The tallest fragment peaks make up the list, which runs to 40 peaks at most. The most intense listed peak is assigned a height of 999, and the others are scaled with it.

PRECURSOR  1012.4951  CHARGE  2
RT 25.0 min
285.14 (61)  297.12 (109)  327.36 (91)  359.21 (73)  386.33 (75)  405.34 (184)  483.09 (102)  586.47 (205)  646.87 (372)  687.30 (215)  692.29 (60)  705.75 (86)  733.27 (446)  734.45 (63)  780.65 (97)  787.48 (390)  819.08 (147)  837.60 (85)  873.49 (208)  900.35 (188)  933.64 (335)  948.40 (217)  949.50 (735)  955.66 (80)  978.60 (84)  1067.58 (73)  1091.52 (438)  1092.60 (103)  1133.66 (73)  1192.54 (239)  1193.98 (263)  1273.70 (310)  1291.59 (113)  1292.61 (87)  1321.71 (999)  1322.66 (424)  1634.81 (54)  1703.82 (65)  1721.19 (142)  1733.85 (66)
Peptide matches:
#1 (+304.21)-GQGSVSASITEGQQNEQ - 0.90
Mods: an iTRAQ 8-plex tag on the N-terminus; Chemical formula: C74[13C]7H134N25[15N]O34; Mass error: -0.2 ppm; Intensity explained: 45%; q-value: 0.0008; Protein match: Protein SEC13 homolog (Sec13, Q5XFW8); Position in protein: 306-322; Stretches of unproven order: G1-V5, S6-A7, G12-Q14, N15-Q17
Labelled peaks: {"y8": 933.64, "y10": 1133.66, "y12": 1291.59, "b5": 733.27, "b8": 978.60, "b9": 1091.52, "b10": 1192.54, "b11": 1321.71, "b14": 1634.81, "b7-H2O": 873.49, "b5 M+1": 734.45, "b9 M+1": 1092.60, "y12 M+1": 1292.61, "b11 M+1": 1322.66}

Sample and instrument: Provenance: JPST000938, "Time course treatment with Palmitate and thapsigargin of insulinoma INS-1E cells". The biological source of the sample is Rattus rattus. Sample details: material: INS-1E insulinoma cells; strain: INS-1E. Peptides were produced with trypsin as the protease. MS/MS on LTQ Orbitrap Velos, fragmentation by CID. Fragment masses are of low resolution, good to about 0.5 m/z.